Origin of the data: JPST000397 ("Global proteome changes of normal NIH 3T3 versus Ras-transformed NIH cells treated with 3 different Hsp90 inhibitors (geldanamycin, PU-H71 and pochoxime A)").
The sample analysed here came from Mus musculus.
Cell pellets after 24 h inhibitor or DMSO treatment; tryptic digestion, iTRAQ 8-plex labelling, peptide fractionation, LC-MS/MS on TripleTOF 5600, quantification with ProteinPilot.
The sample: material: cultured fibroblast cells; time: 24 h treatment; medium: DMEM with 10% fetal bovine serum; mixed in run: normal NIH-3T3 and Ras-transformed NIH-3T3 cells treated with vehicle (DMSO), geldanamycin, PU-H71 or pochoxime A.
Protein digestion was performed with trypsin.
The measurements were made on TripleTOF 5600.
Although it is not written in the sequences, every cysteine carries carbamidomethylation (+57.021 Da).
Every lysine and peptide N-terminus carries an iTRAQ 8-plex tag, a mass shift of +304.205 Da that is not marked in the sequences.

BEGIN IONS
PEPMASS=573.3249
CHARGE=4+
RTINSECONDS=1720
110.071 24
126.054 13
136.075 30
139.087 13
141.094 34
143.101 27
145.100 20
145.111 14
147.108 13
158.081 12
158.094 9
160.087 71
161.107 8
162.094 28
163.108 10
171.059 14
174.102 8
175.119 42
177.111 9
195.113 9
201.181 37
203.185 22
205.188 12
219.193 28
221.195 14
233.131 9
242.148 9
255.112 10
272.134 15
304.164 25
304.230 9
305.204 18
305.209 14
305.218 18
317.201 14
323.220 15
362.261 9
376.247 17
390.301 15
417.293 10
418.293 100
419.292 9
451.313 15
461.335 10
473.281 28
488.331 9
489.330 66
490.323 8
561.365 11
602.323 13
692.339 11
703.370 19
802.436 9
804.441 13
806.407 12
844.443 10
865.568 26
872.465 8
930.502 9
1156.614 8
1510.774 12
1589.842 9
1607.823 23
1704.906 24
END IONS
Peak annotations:
158.09	y1-17
175.12	y1
272.13	y2-17
305.21	tag ion
390.30	a1
418.29	b1
461.34	a2
473.28	y4
489.33	b2
602.32	y5
703.37	y6
802.44	y7
804.44	y14(2+)
844.44	y15-17(2+)
930.50	y8
1156.61	y10
1510.77	y13
1589.84	y14-18
1607.82	y14
1704.91	y15
Proposed sequence: LAPPPPRTPEQVTEIANR (confident, 99%)
Formula: C94[13C]7H168N29[15N]O30
Calculated mass: 2289.2748 Da
Mass error: -1.9 ppm
From protein: Mitochondrial import inner membrane translocase subunit TIM50 (Timm50, Q9D880)
Position in protein: 26-43
Measured neutral mass: 2289.270 Da